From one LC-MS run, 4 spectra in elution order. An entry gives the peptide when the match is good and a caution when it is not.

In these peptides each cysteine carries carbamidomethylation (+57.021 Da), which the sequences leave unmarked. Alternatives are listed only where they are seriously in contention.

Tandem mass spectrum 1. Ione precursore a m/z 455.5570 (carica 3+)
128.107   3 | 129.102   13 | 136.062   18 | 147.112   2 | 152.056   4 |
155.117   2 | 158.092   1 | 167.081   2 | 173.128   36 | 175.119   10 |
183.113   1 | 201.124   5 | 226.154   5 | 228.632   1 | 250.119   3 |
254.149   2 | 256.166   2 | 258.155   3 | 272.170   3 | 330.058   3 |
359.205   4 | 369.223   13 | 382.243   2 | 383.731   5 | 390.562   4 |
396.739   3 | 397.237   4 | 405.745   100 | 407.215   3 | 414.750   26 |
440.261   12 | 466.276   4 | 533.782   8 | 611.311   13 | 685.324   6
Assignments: 175.12 y1, 359.21 y3, 228.63 y4(2+), 685.32 y6, 407.22 y7(2+), 201.12 b2, 158.09 y1-NH3, 533.78 y10-H3PO4(2+), 183.11 b2-H2O, 254.15 b3-H2O, 173.13 a2
Peptide call: TVAS[+79.9663]IKNDPPSR, probability 95%
Chemical formula: C54H94N17O22P | Share of listed intensity explained: 24% | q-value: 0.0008 | Species: Homo sapiens

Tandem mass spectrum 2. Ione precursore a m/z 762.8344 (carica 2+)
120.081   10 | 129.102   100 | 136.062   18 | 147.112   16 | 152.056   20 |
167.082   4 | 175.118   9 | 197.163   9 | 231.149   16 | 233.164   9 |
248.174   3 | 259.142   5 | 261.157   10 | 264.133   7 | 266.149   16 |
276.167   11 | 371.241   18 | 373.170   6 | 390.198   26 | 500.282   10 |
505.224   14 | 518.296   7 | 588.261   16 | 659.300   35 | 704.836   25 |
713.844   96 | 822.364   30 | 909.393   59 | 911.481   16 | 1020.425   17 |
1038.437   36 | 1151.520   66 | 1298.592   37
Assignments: 147.11 y1, 390.20 y3, 505.22 y4, 276.17 b2, 518.30 b4, 129.10 y1-H2O, 373.17 y3-NH3, 588.26 y5-H3PO4, 659.30 y6-H3PO4, 822.36 y7-H3PO4, 909.39 y8-H3PO4, 1038.44 y9-H3PO4, 1298.59 y11-H3PO4, 259.14 b2-NH3, 371.24 b3-H2O, 500.28 b4-H2O, 248.17 a2, 713.84 prec-H3PO4(2+), 233.16 int. FL-CO, 261.16 int. FL, 120.08 imm. F
Peptide call: KFLESYAT[+79.9663]DNEK, probability 99%
Chemical formula: C64H98N15O26P | Share of listed intensity explained: 71% | Species: Homo sapiens

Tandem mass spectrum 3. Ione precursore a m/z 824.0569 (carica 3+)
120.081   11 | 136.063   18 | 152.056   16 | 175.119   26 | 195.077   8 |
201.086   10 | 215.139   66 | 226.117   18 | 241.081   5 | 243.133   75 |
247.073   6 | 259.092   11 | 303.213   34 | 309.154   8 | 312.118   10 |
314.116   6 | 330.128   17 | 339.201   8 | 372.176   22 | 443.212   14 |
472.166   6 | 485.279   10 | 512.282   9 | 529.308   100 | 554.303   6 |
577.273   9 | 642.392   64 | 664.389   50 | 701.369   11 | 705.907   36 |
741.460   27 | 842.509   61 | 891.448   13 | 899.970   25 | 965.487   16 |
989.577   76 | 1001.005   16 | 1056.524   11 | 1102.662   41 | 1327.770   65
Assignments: 175.12 y1, 303.21 y2, 529.31 y4, 642.39 y5, 741.46 y6, 842.51 y7, 989.58 y8, 1102.66 y9, 1327.77 y11, 664.39 y11(2+), 891.45 y15(2+), 243.13 b2, 372.18 b3, 443.21 b4, 512.28 y4-NH3, 705.91 y12-H3PO4(2+), 899.97 y16-H3PO4(2+), 965.49 y17-H3PO4(2+), 1001.01 y18-H3PO4(2+), 215.14 a2, 201.09 int. EA, 226.12 int. PQ, 241.08 int. EE-H2O, 247.07 int. MD, 259.09 int. EE, 312.12 int. EEA-H2O, 330.13 int. EEA, 339.20 int. PQL, 120.08 imm. F
Peptide call: IEEAMDGSET[+79.9663]PQLFTVLPEKR, probability 95%
Chemical formula: C104H169N26O39PS | Share of listed intensity explained: 90% | Species: Homo sapiens

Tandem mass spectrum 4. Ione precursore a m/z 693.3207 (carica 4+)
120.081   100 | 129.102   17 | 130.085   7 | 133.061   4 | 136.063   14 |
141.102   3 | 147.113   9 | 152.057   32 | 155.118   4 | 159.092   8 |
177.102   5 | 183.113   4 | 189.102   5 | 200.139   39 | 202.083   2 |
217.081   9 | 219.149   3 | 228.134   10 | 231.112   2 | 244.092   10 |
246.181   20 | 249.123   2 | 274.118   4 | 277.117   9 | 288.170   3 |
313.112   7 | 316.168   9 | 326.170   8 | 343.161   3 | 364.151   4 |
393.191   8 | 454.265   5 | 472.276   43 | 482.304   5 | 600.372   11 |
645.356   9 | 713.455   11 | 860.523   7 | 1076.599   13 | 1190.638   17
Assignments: 147.11 y1, 246.18 y2, 472.28 y4, 600.37 y5, 713.46 y6, 860.52 y7, 1076.60 y9, 1190.64 y10, 645.36 y11(2+), 228.13 b2, 343.16 b3, 129.10 y1-H2O, 130.09 y1-NH3, 454.27 y4-H2O, 200.14 a2, 202.08 int. NS, 217.08 int. SE, 244.09 int. DQ, 249.12 int. EF-CO, 277.12 int. EF, 326.17 int. PEV, 364.15 int. SEF, 120.08 imm. F
Peptide call: NIDQS[+79.9663]EFEGFSFVNSEFLKPEVK, probability 55% or NIDQSEFEGFS[+79.9663]FVNSEFLKPEVK, probability 45%
Species: Homo sapiens

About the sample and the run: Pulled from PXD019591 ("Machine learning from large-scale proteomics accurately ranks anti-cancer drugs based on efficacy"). This sample is of Homo sapiens origin. Proteomic and phosphoproteomic profiling of a panel of AML, esophageal and hepatocellular carcinoma cell lines, each grown in three independent cultures, to train a machine learning model that ranks anti-cancer drugs by efficacy. Runs are basal profiles without drug treatment. Sample conditions: material: cancer cell line. Protein digestion was performed with trypsin. The instrument in this experiment was Q Exactive Plus.